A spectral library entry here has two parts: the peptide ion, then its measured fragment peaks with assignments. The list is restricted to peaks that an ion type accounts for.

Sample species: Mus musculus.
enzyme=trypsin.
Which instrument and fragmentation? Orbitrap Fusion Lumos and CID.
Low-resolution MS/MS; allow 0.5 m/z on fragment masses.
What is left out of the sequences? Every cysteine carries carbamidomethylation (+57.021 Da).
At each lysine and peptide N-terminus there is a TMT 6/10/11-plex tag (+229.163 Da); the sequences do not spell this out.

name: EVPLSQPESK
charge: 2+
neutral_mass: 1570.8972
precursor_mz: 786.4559
productMz: [1114.6, 689.4, 458.3, 359.1, 777.5, 1115.6, 883.5, 463.2, 430.3, 1213.7, 331.2, 904.4, 1109.6, 690.3, 668.4, 865.5, 800.4, 884.5, 607.4, 459.3, 817.4, 557.9, 1017.6, 376.3, 555.2, 737.4, 1096.5, 855.4, 1214.6, 905.4, 799.4]
h: [1.00, 0.52, 0.41, 0.36, 0.25, 0.23, 0.20, 0.15, 0.14, 0.12, 0.12, 0.11, 0.10, 0.09, 0.09, 0.08, 0.05, 0.04, 0.04, 0.04, 0.04, 0.04, 0.04, 0.03, 0.03, 0.03, 0.03, 0.03, 0.03, 0.03, 0.02]
assignment: ["y8", "y4", "b2", "b1", "precursor-H2O++", "y8 iso1", "b6", "y2", "a2", "y9", "a1", "y6", "b8", "y4 iso1", "b4", "b6-H2O", "y5-NH3", "b6 iso1", "y9++", "b2 iso1", "y5", "y8++", "y7", "y1", "b3", "b5-H2O", "y8-H2O", "a6", "y9 iso1", "y6 iso1", "y5-H2O"]
Probability correct: 0.99